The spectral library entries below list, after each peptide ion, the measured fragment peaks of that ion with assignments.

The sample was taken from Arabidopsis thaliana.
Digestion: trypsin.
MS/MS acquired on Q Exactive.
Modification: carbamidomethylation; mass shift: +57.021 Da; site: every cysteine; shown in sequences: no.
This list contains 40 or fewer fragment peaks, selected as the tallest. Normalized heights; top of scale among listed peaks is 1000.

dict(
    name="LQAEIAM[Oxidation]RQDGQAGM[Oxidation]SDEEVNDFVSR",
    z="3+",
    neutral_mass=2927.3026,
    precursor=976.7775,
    msms=[
    (1312.096, 1000, "y24-CH4SO^2"),
    (1344.083, 803, "y24^2"),
    (1296.567, 661, "y11"),
    (1280.097, 447),
    (1187.511, 383, "y21^2"),
    (1212.559, 298, "b11-NH3"),
    (1303.098, 271),
    (737.361, 259, "y6"),
    (965.472, 246, "y8"),
    (1209.547, 238, "y10"),
    (1156.012, 234),
    (1500.640, 188, "y13"),
    (1245.079, 164),
    (1277.080, 139),
    (623.317, 131, "y5"),
    (508.296, 129, "y4"),
    (1094.516, 118, "y9"),
    (313.185, 92, "b3"),
    (1103.460, 86),
    (836.429, 85, "y7"),
    (1078.473, 83, "y19^2"),
    (442.219, 75),
    (867.434, 59),
    (529.272, 55, "b9^2")
]
)
Confidence: high, 99%